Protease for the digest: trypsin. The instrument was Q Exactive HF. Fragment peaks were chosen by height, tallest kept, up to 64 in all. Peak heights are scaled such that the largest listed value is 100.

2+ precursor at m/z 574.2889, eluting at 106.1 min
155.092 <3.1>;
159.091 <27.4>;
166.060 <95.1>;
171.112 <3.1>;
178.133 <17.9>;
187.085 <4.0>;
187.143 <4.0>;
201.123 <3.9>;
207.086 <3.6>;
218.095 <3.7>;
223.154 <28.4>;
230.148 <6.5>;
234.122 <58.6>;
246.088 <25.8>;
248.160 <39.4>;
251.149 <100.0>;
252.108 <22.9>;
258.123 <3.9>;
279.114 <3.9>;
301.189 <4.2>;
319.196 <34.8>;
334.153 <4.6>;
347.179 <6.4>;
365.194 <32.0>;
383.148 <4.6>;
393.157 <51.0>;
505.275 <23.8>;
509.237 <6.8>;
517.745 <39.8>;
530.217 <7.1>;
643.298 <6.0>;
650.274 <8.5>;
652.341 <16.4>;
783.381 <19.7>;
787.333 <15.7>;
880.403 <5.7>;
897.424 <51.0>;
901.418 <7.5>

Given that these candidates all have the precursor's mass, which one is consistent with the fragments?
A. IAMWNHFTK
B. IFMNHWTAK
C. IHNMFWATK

Select C (IHNMFWATK).

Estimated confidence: 99%
Labelled peaks: 159.091 imm(W), 218.095 internal-NM-CO, 223.154 a2, 230.148 y2-H2O, 246.088 internal-NM, 248.160 y2, 251.149 b2, 252.108 internal-HN, 258.123 internal-WA, 279.114 internal-MF, 301.189 y3-H2O, 319.196 y3, 334.153 internal-FW, 347.179 b3-H2O, 365.194 b3, 383.148 internal-HNM, 393.157 internal-NMF, 505.275 y4, 509.237 y8-NH3++, 517.745 y8++, 530.217 internal-HNMF, 643.298 b5, 652.341 y5, 783.381 y6, 880.403 y7-NH3, 897.424 y7